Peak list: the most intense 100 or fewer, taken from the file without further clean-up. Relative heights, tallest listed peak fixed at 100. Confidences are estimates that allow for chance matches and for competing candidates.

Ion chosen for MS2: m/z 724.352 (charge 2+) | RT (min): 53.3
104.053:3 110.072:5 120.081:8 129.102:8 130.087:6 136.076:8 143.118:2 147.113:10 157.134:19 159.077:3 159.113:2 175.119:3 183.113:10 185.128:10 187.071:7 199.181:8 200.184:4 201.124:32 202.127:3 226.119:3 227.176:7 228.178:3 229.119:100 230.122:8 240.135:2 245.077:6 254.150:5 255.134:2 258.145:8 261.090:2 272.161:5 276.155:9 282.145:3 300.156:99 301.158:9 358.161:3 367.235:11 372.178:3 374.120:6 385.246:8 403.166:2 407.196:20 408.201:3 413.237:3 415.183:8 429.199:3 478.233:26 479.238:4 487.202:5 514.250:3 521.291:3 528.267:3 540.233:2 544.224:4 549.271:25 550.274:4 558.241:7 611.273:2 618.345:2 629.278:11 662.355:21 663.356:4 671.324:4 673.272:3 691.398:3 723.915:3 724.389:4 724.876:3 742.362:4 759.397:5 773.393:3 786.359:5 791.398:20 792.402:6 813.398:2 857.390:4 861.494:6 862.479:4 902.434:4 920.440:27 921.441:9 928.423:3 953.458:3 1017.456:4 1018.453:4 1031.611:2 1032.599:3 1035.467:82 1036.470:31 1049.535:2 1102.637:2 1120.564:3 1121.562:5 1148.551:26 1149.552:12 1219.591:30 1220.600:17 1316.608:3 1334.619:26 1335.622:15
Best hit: IDALDEELAAMEK
Conf.: confident
Next best: -
Modifications: none
Formula: C61H102N14O24S
Bond coverage: 12 of 12
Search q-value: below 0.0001
From protein: 1-acyl-sn-glycerol-3-phosphate acyltransferase (GPY51_09675, A0A6L9JN36)
Neutral mass: 1446.689 Da
Residues whose order the peaks leave open: none
Fragment annotation: 104.053 immonium M, 129.102 y1-H2O, 130.087 y1-NH3, 147.113 y1, 157.134 internal AL-CO, 159.077 internal DA-CO, 185.128 internal AL, 187.071 internal DA, 201.124 a2, 202.127 a2+i, 229.119 b2, 230.122 b2+i, 245.077 internal DE, 258.145 y2-H2O, 261.090 internal ME, 272.161 a3, 276.155 y2, 282.145 b3-H2O, 300.156 b3, 301.158 b3+i, 358.161 internal LDE, 372.178 internal EEL, 374.120 internal DEE, 385.246 a4, 403.166 internal AAME, 407.196 y3, 408.201 y3+i, 413.237 b4, 415.183 internal DALD, 429.199 internal ALDE, 478.233 y4, 479.238 y4+i, 487.202 internal LDEE, 528.267 b5, 549.271 y5, 550.274 y5+i, 662.355 y6, 663.356 y6+i, 773.393 y7-H2O, 786.359 b7, 791.398 y7, 792.402 y7+i, 902.434 y8-H2O, 920.440 y8, 921.441 y8+i, 1017.456 y9-H2O, 1018.453 y9-H2O+i, 1035.467 y9, 1036.470 y9+i, 1148.551 y10, 1149.552 y10+i, 1219.591 y11, 1220.600 y11+i, 1316.608 y12-H2O, 1334.619 y12, 1335.622 y12+i

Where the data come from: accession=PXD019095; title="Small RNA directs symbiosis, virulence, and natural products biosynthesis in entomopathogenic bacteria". Sample origin: Photorhabdus laumondii. The peptides come from proteins digested with trypsin. MS instrument: Q Exactive.